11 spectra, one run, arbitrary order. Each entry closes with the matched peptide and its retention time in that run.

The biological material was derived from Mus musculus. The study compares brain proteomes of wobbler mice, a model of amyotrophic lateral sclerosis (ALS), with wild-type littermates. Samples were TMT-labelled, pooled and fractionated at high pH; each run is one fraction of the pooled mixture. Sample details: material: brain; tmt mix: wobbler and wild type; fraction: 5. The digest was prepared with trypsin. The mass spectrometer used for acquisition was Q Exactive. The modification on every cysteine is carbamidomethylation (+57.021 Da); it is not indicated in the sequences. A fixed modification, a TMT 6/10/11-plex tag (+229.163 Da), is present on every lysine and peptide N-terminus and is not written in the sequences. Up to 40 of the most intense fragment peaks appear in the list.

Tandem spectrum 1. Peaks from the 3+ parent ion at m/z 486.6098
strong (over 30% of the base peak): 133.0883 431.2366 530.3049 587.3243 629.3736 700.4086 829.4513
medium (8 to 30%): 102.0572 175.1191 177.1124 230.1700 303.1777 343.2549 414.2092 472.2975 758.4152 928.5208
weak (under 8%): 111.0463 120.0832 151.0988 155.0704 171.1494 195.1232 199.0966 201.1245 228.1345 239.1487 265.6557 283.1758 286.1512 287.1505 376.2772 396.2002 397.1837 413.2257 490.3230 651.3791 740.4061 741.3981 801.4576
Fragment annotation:
  587.32 b3
  530.30 y4
  829.45 b5
  629.37 y5
  431.24 y3
  700.41 b4
  175.12 y1
  758.42 y6
  303.18 y2
  472.30 b2
  928.52 b6
  230.17 intact tag
  414.21 y3-NH3
  343.25 b1
  801.46 a5
  286.15 y2-NH3
  740.41 y6-H2O
  413.23 y3-H2O
  228.13 int(VQ)
  265.66 y4++
Top hit: LEDLEVVQQR
Confidence: high, 99%
Other candidates: none close
Retention time: 36.8 min

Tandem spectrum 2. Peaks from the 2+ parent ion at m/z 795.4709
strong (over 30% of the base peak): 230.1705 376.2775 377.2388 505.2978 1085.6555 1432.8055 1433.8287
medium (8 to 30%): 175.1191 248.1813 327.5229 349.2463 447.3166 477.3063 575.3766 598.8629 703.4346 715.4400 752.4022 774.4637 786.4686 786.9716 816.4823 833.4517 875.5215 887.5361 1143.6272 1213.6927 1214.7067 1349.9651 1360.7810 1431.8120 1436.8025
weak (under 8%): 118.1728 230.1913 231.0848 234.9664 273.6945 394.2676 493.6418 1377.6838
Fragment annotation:
  505.30 b2
  1085.66 y8
  230.17 intact tag
  377.24 b1
  376.28 y1
  786.97 prec-NH3++
  715.44 b4
  875.52 y6
  703.43 y4
  816.48 b5
  575.38 y3
  786.47 prec-H2O++
  774.46 y5
  349.25 a1
  447.32 y2
  477.31 a2
  1213.69 y9
  1143.63 b8
  887.54 b6
Top hit: FQPLTAQQAK
Confidence: high, 99%
Other candidates: none close
Retention time: 32.4 min

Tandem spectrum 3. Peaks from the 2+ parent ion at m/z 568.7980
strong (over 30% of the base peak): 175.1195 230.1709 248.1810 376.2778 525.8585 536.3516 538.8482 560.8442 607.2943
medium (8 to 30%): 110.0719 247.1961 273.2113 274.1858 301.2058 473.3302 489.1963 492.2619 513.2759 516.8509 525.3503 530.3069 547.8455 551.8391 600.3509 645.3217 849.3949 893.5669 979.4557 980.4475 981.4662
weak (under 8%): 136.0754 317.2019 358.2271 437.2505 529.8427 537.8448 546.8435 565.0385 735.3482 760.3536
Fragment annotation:
  230.17 intact tag
  175.12 y1
  607.29 b3
  530.31 y4
  849.39 b5
  645.32 y5
  492.26 b2
  513.28 y4-NH3
  735.35 b4
  760.35 y6
Top hit: FDDQNLR
Confidence: high, 99%
Other candidates: none close
Retention time: 25.4 min

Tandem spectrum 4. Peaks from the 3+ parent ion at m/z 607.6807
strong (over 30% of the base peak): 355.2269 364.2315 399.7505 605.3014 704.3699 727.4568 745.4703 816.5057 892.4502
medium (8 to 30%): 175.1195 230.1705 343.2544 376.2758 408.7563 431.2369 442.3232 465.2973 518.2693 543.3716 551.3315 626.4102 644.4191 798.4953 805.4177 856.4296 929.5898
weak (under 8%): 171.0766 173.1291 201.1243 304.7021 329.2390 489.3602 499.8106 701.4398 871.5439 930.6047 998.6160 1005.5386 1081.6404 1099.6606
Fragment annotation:
  605.30 y6
  816.51 b6
  704.37 y7
  892.45 y9
  727.46 b5-H2O
  745.47 b5
  518.27 y5
  805.42 y8
  431.24 y4
  798.50 b6-H2O
  929.59 b7
  175.12 y1
  230.17 intact tag
  644.42 b4
  626.41 b4-H2O
  442.32 b2
  543.37 b3
  329.24 b1
  1099.66 b9-H2O
  998.62 b8-H2O
  173.13 int(LS-CO)
  1005.54 y10
  201.12 int(LS)
Top hit: VLTTTALSTVSSGAQR
Confidence: high, 99%
Other candidates: none close
Retention time: 36.7 min

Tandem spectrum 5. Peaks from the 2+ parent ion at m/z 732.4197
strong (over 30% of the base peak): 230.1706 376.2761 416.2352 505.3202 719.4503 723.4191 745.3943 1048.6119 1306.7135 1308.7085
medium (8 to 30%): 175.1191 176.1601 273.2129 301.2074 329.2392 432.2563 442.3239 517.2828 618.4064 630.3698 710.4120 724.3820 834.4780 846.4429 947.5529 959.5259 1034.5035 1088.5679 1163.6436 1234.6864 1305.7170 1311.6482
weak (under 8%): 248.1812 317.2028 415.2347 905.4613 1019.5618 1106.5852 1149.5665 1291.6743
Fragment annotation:
  230.17 intact tag
  745.39 b5
  416.24 b2
  719.45 y4
  376.28 y1
  723.42 prec-H2O++
  505.32 y2
  1048.61 y7
  834.48 y5
  301.21 b1
  1088.57 b8
  630.37 b4
  517.28 b3
  846.44 b6
  1163.64 y8
  273.21 a1
  959.53 b7
  618.41 y3
Top hit: ADTIDTIEK
Confidence: high, 99%
Other candidates: none close
Retention time: 30.9 min

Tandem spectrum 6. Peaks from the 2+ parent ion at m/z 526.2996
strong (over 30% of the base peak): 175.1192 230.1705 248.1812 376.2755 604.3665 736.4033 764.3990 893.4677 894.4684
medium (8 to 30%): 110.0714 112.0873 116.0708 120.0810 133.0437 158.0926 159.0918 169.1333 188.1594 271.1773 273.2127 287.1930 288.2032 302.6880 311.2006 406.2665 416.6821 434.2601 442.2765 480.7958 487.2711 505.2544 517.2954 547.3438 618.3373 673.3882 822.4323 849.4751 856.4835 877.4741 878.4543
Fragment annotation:
  175.12 y1
  230.17 intact tag
  764.40 b5
  604.37 b4
  736.40 a5
  158.09 y1-NH3
  434.26 b2
  547.34 b3
  133.04 C(cam) immonium
  120.08 F immonium
  877.47 b6
  271.18 y2-NH3
  287.19 b1
  112.09 R-NH3 immonium
  618.34 y5
  288.20 y2
  406.27 a2
  505.25 y4
  517.30 prec-H2O++
Top hit: GFLGCIR
Confidence: high, 99%
Other candidates: none close
Retention time: 35.3 min

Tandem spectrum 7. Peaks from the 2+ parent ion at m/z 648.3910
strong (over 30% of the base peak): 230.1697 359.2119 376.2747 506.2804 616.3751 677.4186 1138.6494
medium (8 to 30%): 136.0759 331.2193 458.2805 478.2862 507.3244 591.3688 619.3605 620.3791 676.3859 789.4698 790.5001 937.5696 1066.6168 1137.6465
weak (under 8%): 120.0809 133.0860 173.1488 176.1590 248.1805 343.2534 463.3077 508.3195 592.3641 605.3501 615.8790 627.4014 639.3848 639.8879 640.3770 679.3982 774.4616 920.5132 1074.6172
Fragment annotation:
  230.17 intact tag
  677.42 y4
  359.21 b1
  506.28 b2
  376.27 y1
  619.36 b3
  937.57 y6
  789.47 b5
  676.39 b4
  790.50 y5
  331.22 a1
  591.37 a3
  478.29 a2
  120.08 F immonium
  639.89 prec-NH3++
  639.38 prec-H2O++
  920.51 b6
Top hit: EFIGIMK
Confidence: high, 99%
Other candidates: none close
Retention time: 42.2 min

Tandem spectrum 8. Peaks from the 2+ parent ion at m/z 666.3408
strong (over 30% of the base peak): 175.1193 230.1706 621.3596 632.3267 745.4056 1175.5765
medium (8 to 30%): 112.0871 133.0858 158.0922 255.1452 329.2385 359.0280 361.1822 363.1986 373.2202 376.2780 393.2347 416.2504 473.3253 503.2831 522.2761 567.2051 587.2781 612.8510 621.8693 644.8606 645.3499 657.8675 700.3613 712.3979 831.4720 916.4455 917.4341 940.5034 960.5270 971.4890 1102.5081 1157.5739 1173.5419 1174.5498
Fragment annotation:
  230.17 intact tag
  175.12 y1
  632.33 b3
  745.41 b4
  1157.57 b8
  916.45 y8
  361.18 y3
  700.36 y6
  416.25 b1
  158.09 y1-NH3
  587.28 y5
  971.49 b6
  112.09 R-NH3 immonium
  503.28 b2
Top hit: WSEIPEADR
Confidence: high, 99%
Other candidates: none close
Retention time: 32.4 min

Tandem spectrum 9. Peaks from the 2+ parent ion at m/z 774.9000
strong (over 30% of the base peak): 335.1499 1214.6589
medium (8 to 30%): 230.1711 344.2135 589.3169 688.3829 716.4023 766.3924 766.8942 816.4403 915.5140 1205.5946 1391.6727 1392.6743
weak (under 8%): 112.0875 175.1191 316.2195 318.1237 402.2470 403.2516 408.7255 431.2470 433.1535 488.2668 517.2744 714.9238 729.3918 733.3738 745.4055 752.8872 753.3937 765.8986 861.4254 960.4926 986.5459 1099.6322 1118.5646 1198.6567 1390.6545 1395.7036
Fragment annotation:
  335.15 y2
  1214.66 b11
  230.17 intact tag
  766.89 prec-NH3++ 13C
  915.51 b8
  766.39 prec-NH3++
  344.21 b1
  816.44 b7
  688.38 b5
  589.32 b4
  1205.59 y12
  765.90 prec-H2O++
  986.55 b9
  175.12 y1
  318.12 y2-NH3
  745.41 b6
  861.43 y8
  403.25 a2
  488.27 b3
  1099.63 b10
  112.09 R-NH3 immonium
  1118.56 y11
  960.49 y9
  733.37 y6
  433.15 y3-NH3
  431.25 b2
  316.22 a1
Top hit: NSGTVGAVALDCR
Confidence: high, 99%
Other candidates: none close
Retention time: 26.1 min

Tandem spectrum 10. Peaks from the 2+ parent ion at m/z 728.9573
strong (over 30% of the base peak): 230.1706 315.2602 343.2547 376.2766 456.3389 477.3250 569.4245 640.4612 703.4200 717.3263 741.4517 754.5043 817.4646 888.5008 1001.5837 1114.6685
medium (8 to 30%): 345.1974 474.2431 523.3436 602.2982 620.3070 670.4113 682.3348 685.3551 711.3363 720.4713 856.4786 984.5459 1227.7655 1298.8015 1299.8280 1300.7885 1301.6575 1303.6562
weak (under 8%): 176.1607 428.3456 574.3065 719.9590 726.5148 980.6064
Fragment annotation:
  230.17 intact tag
  343.25 b1
  703.42 y4
  456.34 b2
  569.42 b3
  888.50 y6
  754.50 b5
  817.46 y5
  640.46 b4
  376.28 y1
  315.26 a1
  1114.67 y8
  1001.58 y7
  477.33 y2
  719.96 prec-H2O++
  980.61 b7
  428.35 a2
Top hit: IIIANPETK
Confidence: high, 99%
Other candidates: none close
Retention time: 35.1 min

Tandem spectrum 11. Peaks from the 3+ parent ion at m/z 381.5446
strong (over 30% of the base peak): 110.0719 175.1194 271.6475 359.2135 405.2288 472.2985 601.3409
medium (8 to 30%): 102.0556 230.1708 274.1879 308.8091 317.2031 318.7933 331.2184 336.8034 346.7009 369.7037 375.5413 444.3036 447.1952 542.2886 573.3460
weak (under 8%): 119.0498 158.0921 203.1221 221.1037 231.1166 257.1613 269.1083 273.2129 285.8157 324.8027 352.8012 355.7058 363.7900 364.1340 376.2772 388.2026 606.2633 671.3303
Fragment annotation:
  110.07 H immonium
  405.23 y3
  601.34 b3
  359.21 b1
  472.30 b2
  271.65 y4++
  175.12 y1
  542.29 y4
  274.19 y2
  369.70 b4++
  230.17 intact tag
  102.06 E immonium
  573.35 a3
  375.54 prec-H2O+++
  444.30 a2
  331.22 a1
  203.12 int(MV-CO)
  269.11 int(HM)
  257.16 y2-NH3
  671.33 y5
  158.09 y1-NH3
  388.20 y3-NH3
  231.12 int(MV)
Top hit: ELEHMVR
Confidence: high, 99%
Other candidates: none close
Retention time: 21.7 min